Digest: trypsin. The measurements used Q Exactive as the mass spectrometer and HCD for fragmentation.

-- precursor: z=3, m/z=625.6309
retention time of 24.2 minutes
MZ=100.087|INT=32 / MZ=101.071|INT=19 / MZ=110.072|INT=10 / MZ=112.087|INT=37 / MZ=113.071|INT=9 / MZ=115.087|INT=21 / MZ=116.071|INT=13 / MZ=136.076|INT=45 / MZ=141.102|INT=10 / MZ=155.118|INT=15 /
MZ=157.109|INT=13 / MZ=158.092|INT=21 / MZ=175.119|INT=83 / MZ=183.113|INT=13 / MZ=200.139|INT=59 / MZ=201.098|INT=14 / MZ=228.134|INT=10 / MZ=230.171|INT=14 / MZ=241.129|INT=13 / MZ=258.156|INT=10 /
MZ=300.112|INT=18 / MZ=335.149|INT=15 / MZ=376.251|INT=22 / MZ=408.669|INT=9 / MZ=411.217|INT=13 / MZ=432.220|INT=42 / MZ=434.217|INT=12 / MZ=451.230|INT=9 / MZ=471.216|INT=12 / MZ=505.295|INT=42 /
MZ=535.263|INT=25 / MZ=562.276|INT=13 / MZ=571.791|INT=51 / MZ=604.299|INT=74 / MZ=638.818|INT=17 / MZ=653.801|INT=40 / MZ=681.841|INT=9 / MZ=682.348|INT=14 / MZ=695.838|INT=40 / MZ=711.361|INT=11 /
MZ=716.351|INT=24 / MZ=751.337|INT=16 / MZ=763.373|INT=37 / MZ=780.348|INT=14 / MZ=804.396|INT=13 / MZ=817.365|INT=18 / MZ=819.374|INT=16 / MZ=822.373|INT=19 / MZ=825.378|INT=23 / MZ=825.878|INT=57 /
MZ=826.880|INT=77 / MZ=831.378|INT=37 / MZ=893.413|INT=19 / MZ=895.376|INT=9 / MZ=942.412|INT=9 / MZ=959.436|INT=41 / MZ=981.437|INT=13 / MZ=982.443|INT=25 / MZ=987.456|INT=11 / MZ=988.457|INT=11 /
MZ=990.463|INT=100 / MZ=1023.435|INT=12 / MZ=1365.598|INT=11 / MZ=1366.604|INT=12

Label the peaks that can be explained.
mz,ion
175.119,y1 +R
376.251,b1 +(+304.21)-A
505.295,b2 +E
411.217,b4^2+ +C(+57.02)R
638.818,b9^2+
695.838,b10^2+ +N
157.109,y1-H2O
158.092,y1-NH3
258.156,y2-CH4SO
535.263,y4-CH4SO
751.337,y6-CH4SO
822.373,y7-CH4SO
893.413,y8-CH4SO
990.463,y9-CH4SO
804.396,b4-NH3
451.230,b5-NH3^2+
604.299,precursor-CH4SO^3+
112.087,Imm-R-NH3
136.076,Imm-Y

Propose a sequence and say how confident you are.
(+304.21)-AEC(+57.02)RPAASENYM(+15.99)R (0.99)

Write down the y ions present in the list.
y1.

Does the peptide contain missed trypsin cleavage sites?
No site was missed.

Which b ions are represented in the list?
b1, b2, b4, b9 and b10.

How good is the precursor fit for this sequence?
Calculated m/z: 625.6318; error: -1.4 ppm.